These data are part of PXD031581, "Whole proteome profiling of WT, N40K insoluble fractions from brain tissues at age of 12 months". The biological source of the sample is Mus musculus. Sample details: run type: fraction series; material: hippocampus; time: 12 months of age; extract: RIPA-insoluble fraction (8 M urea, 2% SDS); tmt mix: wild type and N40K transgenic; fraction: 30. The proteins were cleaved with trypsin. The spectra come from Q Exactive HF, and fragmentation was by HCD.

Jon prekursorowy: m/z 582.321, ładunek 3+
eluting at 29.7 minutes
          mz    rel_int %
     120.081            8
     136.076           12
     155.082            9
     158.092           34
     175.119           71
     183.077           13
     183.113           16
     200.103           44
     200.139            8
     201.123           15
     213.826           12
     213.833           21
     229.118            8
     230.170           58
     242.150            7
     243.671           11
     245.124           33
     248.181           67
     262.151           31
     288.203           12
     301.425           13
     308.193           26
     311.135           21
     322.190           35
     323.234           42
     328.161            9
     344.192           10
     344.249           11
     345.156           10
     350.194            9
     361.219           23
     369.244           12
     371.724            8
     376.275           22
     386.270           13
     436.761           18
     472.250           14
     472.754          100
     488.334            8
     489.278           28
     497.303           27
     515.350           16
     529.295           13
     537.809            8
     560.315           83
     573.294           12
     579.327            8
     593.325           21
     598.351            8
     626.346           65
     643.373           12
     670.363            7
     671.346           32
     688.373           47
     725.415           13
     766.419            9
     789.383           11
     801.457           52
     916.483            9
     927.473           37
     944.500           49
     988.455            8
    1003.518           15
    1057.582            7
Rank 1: [TMT6plex]-RQEVSDLQAQVSR
ID confidence: 99%
Modifications: a TMT 6/10/11-plex tag on the N-terminus
Backbone bonds with an ion: 11 of 12
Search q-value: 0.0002
Protein match: Ciliary rootlet coiled-coil protein 2 (Crocc2, F6XLV1)
Position in protein: 1190-1202
Organism: Mus musculus
Precursor neutral mass: 1743.941 Da
Order not fixed by the main ion series: Q2-E3
Interpreted peaks: 158.09 [y1-NH3], 175.12 [y1], 200.10 [internal QA], 201.12 [internal EV-CO], 229.12 [internal EV], 230.17 [cleaved tag], 242.15 [internal LQ], 245.12 [y2-NH3], 262.15 [y2], 322.19 [b3++], 328.16 [internal QAQ], 344.19 [y3-NH3], 361.22 [y3], 371.72 [b4++], 386.27 [b1], 472.25 [y4-NH3], 472.75 [b6++], 489.28 [y4], 497.30 [b2-NH3], 529.30 [b7++], 560.32 [y5], 593.33 [b8++], 626.35 [b3-NH3], 643.37 [b3], 670.36 [y6-H2O], 671.35 [y6-NH3], 688.37 [y6], 725.42 [b4-NH3], 801.46 [y7], 916.48 [y8], 927.47 [b6-NH3], 944.50 [b6], 1003.52 [y9], 1057.58 [b7]